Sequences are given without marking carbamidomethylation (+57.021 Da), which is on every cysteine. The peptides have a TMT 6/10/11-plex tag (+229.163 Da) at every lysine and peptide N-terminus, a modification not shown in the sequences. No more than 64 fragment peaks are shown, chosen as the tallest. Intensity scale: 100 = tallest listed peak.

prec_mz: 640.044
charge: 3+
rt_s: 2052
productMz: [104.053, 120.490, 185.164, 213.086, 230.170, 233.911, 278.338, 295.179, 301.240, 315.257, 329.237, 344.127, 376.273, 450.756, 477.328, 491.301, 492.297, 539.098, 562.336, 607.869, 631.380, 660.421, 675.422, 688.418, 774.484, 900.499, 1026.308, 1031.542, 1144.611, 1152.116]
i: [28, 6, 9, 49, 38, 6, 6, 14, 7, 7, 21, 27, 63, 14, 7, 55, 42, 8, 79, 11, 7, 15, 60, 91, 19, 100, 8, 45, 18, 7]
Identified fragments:
104.05: immonium M
213.09: internal PD
230.17: tag ion
301.24: a1
329.24: b1
344.13: internal PDM
376.27: y1
491.30: y2
492.30: b2
562.34: y3
660.42: a4
675.42: y4
688.42: b4
774.48: y5
900.50: b6
1031.54: b7
1144.61: b8
Plausible peptides:
1. VYPVPDMLVIADK | firm, 99%
Modified residues: only the fixed ones | Chemical formula: C84[13C]8H150N16[15N]2O23S | Theoretical neutral mass: 1917.1051 Da | Intensity explained: 87% | Backbone bonds with an ion: 10 of 12 | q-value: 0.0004 | Protein: DNA polymerase epsilon subunit 2 (POLE2, Q5ZKQ6) | Location: 471-483 | Taxon: Gallus gallus | Observed mass: 1917.110 Da | Stretches of unproven order: P3-V4, P5-D6

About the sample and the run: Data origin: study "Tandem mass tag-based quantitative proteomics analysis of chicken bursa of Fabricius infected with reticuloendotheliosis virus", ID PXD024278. The sample was obtained from Gallus gallus. Recorded for this sample: strain: specific-pathogen-free chicken; material: bursa of Fabricius; fraction: 5. Proteolysis: trypsin. Spectra were recorded on Q Exactive Plus using HCD fragmentation.